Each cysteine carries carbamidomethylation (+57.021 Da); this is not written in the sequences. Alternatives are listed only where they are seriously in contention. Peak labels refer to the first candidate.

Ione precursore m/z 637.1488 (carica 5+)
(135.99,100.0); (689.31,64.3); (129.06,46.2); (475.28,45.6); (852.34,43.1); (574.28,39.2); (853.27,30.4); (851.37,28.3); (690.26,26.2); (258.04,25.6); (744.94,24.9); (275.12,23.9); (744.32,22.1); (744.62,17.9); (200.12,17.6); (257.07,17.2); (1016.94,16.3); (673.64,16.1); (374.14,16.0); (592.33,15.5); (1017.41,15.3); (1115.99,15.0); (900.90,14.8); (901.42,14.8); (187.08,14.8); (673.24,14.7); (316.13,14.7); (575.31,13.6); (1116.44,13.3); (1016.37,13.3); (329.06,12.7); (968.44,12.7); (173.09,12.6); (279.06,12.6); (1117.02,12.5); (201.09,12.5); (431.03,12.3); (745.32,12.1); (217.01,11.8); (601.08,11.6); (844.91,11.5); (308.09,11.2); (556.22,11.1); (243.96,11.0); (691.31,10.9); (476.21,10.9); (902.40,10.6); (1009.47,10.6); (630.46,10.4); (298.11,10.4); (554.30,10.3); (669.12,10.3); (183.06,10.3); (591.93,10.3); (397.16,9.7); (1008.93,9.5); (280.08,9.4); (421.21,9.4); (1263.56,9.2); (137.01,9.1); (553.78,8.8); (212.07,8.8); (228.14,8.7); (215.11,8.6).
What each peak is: y1-18 at 129.06 | imm Y at 135.99 | b2-17 at 183.06 | b2 at 200.12 | y2-18 at 257.07 | y2-17 at 258.04 | y2 at 275.12 | b3-17 at 298.11 | y3 at 374.14 | y4 at 475.28 | y4 iso1 at 476.21 | b6 at 556.22 | y5 at 574.28 | y5 iso1 at 575.31 | y6 at 689.31 | y6 iso1 at 690.26 | y7 at 852.34 | y7 iso1 at 853.27 | b17(2+) at 900.90 | b10 at 968.44 | b19(2+) at 1009.47 | b21(2+) at 1115.99
Peptide candidates:
1) AKDGALLEGIHFKPPLISEVDVYDVTVQK	99%
PTMs: none; Molecular formula: C146H233N35O44; Calculated monoisotopic mass: 3180.7071 Da; Precursor error: +0.2 ppm; Share of listed intensity explained: 53%; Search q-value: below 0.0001; From protein: SPFH domain, Band 7 family protein (Tery_1873, Q114E5); Position in protein: 45-73; Observed mass: 3180.708 Da

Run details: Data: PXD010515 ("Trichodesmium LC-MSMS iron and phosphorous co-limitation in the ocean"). In terms of species, the sample is from Trichodesmium erythraeum IMS101. The sample: strain: IMS101. Digestion protease: trypsin. Measurements were performed with Orbitrap Fusion as the instrument. Fragments were measured at unit resolution, so match them within 0.5 m/z.